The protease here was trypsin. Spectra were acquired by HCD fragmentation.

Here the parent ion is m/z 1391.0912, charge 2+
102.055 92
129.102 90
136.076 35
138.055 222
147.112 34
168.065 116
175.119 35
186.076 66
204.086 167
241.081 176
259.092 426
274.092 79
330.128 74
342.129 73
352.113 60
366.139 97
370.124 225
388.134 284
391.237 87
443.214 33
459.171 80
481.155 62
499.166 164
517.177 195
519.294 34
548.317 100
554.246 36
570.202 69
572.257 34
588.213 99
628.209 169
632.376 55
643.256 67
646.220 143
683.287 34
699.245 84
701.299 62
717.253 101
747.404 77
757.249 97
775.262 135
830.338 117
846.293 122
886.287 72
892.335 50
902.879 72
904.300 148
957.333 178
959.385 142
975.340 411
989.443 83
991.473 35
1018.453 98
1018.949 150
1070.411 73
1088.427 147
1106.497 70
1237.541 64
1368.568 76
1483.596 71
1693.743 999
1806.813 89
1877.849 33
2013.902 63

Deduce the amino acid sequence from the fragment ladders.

The precursor appears at m/z 1391.0912 with charge 2+; its neutral mass is 2780.168 Da.

y ladder, read from the C-terminal end, beginning with water plus a proton (19.018):
y1 147.112: +128.094 = K
y3 391.237: +244.125 = possibly F + P, or L/I + M (order not shown)
y4 519.294: +128.057 = Q
y5 632.376: +113.082 = L/I
y6 747.404: +115.028 = D
y8 991.473: +244.069 = possibly D + E, or M(+15.99) + P (order not shown)
y9 1106.497: +115.024 = D
y10 1237.541: +131.044 = M
y11 1368.568: +131.027 = M
y12 1483.596: +115.028 = D
y14 1693.743: +210.147 = possibly L/I + P (order not shown)
y15 1806.813: +113.070 = L/I
y16 1877.849: +71.036 = A
From the last y ion up to MH+: 903.33 = a gap, not read here

b series read N-terminus first; origin at a proton (1.007):
b2 259.092: +258.085 = a mass that would fit E + E
b3 388.134: +129.042 = E
b4 517.177: +129.043 = E
b5 646.220: +129.043 = E
b6 775.262: +129.042 = E
b7 904.300: +129.038 = E
b8 975.340: +71.040 = A
b9 1088.427: +113.087 = L/I

Reading, N- to C-terminus: <gap 258.085>EEEEEAL<gap 210.147>DMMD<gap 244.069>DLQ<gap 244.125>K (unresolved stretches are given as masses). L is written for L/I.

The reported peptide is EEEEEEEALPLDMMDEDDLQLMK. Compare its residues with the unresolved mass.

258.085 = EE (calculated 258.085)
210.147 = PL (calculated 210.137)
244.069 = ED (calculated 244.070)
244.125 = LM (calculated 244.125)
The whole peptide comes to 2780.160 Da, against 2780.168 measured.

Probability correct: 99%
Peak identities: 102.055 [a1], 129.102 [y1-H2O], 147.112 [y1], 241.081 [b2-H2O], 259.092 [b2], 330.128 [internal EEA], 370.124 [b3-H2O], 388.134 [b3], 391.237 [y3], 443.214 [internal EEAL], 459.171 [internal EEEA], 499.166 [b4-H2O], 517.177 [b4], 519.294 [y4], 628.209 [b5-H2O], 632.376 [y5], 646.220 [b5], 747.404 [y6], 757.249 [b6-H2O], 775.262 [b6], 886.287 [b7-H2O], 904.300 [b7], 957.333 [b8-H2O], 975.340 [b8], 991.473 [y8], 1070.411 [b9-H2O], 1088.427 [b9], 1106.497 [y9], 1237.541 [y10], 1368.568 [y11], 1483.596 [y12], 1693.743 [y14], 1806.813 [y15], 1877.849 [y16]